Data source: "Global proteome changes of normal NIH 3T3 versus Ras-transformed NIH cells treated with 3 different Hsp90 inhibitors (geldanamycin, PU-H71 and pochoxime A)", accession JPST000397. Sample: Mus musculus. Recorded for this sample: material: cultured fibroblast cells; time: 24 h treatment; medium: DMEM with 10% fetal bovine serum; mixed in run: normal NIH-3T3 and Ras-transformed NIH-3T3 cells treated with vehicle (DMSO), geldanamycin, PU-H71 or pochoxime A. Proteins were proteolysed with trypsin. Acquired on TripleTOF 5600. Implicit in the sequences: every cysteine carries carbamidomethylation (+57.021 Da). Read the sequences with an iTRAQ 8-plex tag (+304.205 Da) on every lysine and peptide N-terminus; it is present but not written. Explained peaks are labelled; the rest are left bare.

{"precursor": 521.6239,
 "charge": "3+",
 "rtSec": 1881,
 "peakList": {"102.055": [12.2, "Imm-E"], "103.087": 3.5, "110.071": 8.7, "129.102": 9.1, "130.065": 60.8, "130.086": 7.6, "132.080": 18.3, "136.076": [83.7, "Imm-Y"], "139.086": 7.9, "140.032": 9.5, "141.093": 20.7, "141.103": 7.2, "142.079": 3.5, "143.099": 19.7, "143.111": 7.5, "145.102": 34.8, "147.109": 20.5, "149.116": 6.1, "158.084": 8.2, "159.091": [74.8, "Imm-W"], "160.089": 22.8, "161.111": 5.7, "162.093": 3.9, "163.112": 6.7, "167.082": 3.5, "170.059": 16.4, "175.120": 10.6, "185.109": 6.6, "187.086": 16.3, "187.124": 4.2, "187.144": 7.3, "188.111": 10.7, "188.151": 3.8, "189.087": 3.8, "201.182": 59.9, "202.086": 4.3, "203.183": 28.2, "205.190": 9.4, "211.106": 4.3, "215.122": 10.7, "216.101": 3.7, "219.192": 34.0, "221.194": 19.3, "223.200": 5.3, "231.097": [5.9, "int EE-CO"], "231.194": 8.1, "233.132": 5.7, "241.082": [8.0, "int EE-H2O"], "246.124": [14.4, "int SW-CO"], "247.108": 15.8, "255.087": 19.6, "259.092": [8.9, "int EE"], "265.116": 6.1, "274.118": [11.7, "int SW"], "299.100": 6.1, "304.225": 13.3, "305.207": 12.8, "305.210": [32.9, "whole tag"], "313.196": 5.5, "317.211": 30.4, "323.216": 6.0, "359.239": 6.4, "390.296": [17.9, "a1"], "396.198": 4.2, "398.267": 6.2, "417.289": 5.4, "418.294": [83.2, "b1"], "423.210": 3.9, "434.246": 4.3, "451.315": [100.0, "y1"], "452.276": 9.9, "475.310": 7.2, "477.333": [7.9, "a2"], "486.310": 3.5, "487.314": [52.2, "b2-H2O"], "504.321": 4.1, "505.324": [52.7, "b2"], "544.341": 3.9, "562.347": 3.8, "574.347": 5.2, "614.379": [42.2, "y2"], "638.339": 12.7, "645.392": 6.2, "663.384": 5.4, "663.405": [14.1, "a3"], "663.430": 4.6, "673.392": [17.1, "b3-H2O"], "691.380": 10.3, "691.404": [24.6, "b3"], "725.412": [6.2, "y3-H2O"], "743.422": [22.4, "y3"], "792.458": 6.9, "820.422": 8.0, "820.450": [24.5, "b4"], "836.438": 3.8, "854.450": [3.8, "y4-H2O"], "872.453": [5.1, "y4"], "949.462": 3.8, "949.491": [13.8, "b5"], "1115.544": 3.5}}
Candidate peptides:
#1 ISWEEYK, 99%
Modifications: only the fixed ones | Molecular formula: C59[13C]14H111N15[15N]2O20 | Precursor mass error: -6.6 ppm | Explained intensity: 48% | Bonds covered: 6 of 6 | Protein: Reticulocalbin-1 (Rcn1, Q05186) | Precursor neutral mass: 1561.850 Da | Residues the ladder does not order: none